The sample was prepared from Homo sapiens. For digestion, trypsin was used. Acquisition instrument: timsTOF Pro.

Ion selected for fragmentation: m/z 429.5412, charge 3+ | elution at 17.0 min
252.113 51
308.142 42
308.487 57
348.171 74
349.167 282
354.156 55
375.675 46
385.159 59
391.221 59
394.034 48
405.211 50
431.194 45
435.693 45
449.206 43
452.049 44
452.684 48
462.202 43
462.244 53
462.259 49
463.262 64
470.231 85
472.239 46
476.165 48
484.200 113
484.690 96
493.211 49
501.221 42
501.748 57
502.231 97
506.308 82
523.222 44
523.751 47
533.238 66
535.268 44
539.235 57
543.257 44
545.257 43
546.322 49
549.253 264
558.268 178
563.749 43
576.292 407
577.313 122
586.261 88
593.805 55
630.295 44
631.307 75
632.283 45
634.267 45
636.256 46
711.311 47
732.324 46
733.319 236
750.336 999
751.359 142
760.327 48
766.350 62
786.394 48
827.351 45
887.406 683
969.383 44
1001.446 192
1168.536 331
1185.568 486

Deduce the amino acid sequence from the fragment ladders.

The precursor m/z of 429.5412 at charge 3+ translates to a neutral mass of 1285.602 Da.

Series: y; read from: C-terminus; start: water plus a proton (19.018):
y2 349.167: +330.149 = possibly C(+71.04) + R
y3 462.244: +113.077 = L/I
y4 576.292: +114.048 = N
y5 750.336: +174.044 = C(+71.04)
y6 887.406: +137.070 = H
y7 1001.446: +114.040 = N
y9 1185.568: +184.122 = possibly A + L/I
Subtracting the last y ion from MH+: 101.04 = T

What the steps support is T[gap 184.122]NHC[Propionamide]NL[gap 330.149]; they leave the rest open. Mass does not tell L from I, so L stands for either.

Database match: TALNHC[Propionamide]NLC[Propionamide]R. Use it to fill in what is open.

184.122 = AL (calculated 184.121)
330.149 = C[Propionamide]R (calculated 330.147)
Whole peptide: calculated 1285.602 Da, measured 1285.602.

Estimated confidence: very strong
Matched peaks: y2 = 349.167 | y5^2 = 375.675 | y6-17^2 = 435.693 | y3 = 462.244 | y7^2 = 501.221 | y8-17^2 = 549.253 | y4 = 576.292 | b6 = 711.311 | y5-17 = 733.319 | y5 = 750.336 | y6 = 887.406 | y7 = 1001.446 | y9-17 = 1168.536 | y9 = 1185.568